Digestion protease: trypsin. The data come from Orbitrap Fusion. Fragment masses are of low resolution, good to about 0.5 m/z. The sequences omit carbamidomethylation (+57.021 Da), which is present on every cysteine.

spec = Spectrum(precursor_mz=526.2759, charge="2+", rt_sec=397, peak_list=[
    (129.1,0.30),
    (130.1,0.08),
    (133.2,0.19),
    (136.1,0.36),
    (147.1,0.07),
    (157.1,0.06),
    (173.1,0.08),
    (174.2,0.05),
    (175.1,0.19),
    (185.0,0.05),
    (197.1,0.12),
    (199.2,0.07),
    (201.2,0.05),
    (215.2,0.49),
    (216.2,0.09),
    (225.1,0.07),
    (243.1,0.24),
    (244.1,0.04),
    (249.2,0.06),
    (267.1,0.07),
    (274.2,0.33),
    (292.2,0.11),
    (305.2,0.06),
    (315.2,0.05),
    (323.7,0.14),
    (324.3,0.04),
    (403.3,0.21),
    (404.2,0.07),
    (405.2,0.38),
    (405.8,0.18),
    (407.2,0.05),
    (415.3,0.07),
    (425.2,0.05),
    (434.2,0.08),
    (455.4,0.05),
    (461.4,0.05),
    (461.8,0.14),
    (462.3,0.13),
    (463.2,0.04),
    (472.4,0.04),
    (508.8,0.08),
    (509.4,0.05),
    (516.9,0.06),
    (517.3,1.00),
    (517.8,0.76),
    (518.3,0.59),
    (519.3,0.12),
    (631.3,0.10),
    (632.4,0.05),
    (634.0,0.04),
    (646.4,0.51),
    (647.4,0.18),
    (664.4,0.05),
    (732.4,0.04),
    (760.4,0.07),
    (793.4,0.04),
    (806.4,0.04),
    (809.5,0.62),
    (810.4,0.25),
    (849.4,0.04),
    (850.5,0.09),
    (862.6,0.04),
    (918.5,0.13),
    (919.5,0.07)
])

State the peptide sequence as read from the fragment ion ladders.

Given a precursor m/z of 526.2759 and a charge of 2+, the neutral mass equals 1050.537 Da.

From a start of water plus a proton (19.018), the y ions read from the C-terminal end:
y1 175.1: +156.1 = R
y2 274.2: +99.1 = V
y3 403.3: +129.1 = E
y4 518.3: +115.0 = D
y5 646.4: +128.1 = K/Q
y6 809.5: +163.1 = Y
End of the y ladder to MH+: 242.0 = possibly E + L/I, or K/Q + N (order not shown)

That gives <gap 242.0>Y(K/Q)DEVR; these steps do not settle the rest.

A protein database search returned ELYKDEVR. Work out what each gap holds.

242.0: EL, 242.127 by calculation
Whole peptide: calculated 1050.535 Da, measured 1050.537.

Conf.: 0.99
Matched peaks: 175.1 [y1], 274.2 [y2], 403.3 [y3], 518.3 [y4], 646.4 [y5], 323.7 [y5^2], 809.5 [y6], 405.2 [y6^2], 461.8 [y7^2], 243.1 [b2], 157.1 [y1-H2O], 225.1 [b2-H2O], 631.3 [b5-H2O], 760.4 [b6-H2O], 215.2 [a2], 517.3 [precursor-H2O^2], 136.1 [Y immonium], 404.2 [y3 13C], 519.3 [y4 13C], 647.4 [y5 13C], 810.4 [y6 13C]